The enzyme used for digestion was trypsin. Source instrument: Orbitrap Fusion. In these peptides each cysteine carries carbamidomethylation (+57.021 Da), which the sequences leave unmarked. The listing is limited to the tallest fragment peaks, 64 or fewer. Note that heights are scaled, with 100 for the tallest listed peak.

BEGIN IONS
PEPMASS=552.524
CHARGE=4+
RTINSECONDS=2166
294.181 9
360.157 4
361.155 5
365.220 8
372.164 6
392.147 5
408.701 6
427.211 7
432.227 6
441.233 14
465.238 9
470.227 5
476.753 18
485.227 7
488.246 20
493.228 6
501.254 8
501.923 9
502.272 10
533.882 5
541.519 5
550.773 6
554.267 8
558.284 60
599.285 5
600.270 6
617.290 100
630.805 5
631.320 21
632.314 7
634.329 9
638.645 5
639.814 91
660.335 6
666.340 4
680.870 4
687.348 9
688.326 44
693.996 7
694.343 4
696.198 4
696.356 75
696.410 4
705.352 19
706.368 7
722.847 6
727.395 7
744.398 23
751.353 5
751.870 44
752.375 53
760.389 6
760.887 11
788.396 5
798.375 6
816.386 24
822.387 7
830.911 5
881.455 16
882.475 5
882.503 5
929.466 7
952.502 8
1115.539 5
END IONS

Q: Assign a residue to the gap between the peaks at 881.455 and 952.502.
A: A residue mass of 71.037, that of alanine (A), matches the observed gap of 71.047.

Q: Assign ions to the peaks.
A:
294.181  y2 +FK
365.220  y3 +A
502.272  y4 +H
631.320  y5 +E
744.398  y6 +I
881.455  y7 +H
441.233  y7++
952.502  y8 +A
476.753  y8++
558.284  y9++ +Y
639.814  y10++ +Y
696.356  y11++ +L
760.389  y12++ +Q
488.246  b4
617.290  b5 +E
688.326  b6 +A
816.386  b7 +Q
408.701  b7++
929.466  b8 +L
465.238  b8++
638.645  b16+++
432.227  y7-H2O++
630.805  y10-H2O++
687.348  y11-H2O++
751.870  y12-NH3++
599.285  b5-H2O
600.270  b5-NH3
798.375  b7-H2O
660.335  a6
788.396  a7
372.164  int. YAH
392.147  int. FDE
752.375  y12-NH3++ 13C
760.887  y12++ 13C

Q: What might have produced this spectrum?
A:
- KPFDEAQLYYAHIEHAFK (prob. 99%)